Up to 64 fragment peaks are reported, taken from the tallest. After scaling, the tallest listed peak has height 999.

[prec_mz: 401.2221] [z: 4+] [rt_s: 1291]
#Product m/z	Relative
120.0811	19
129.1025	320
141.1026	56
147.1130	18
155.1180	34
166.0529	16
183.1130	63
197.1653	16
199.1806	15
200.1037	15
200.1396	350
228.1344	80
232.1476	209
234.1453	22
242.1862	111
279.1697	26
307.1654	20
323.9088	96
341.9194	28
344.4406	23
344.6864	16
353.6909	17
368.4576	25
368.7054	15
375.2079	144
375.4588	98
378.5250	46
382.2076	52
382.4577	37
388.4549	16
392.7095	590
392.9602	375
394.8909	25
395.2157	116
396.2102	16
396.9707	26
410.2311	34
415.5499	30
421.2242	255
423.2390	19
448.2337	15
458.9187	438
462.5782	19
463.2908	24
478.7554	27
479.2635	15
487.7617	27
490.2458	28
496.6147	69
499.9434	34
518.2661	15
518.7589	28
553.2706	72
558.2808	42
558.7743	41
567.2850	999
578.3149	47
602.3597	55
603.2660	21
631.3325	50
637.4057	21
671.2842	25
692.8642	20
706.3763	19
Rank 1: NILKPGC(+57.02)LQDTKSK - 99%
Modified residues: carbamidomethylation on C7; Monoisotopic mass: 1600.8607 Da; Precursor mass error: -0.9 ppm; Bonds covered: 12 of 13; Stretches of unproven order: T11-K12
Peak labels: 567.2850 y10++ | 458.9187 y12+++ | 200.1396 a2+ | 129.1025 y1-H2O+ | 421.2242 y11+++ | 232.1476 y4++ | 242.1862 internal-LK | 228.1344 b2+ | 496.6147 y13+++ | 631.3325 y11++ | 578.3149 y5+ | 378.5250 y10+++ | 558.2808 y10-H2O++ | 558.7743 y10-NH3++ | 410.2311 y7++ | 490.2458 y8++ | 518.7589 y9++ | 396.9707 precursor-NH3++++ | 671.2842 internal-PGC(+57.02)LQD | 463.2908 y4+ | 344.4406 y12++++ | 234.1453 y2+ | 706.3763 y6+ | 147.1130 y1+ | 353.6909 y6++ | 344.6864 y6-H2O++

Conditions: Recorded for this sample: run type: standard. Peptide fragmentation: HCD. No biological sample was used; the peptides were synthesised.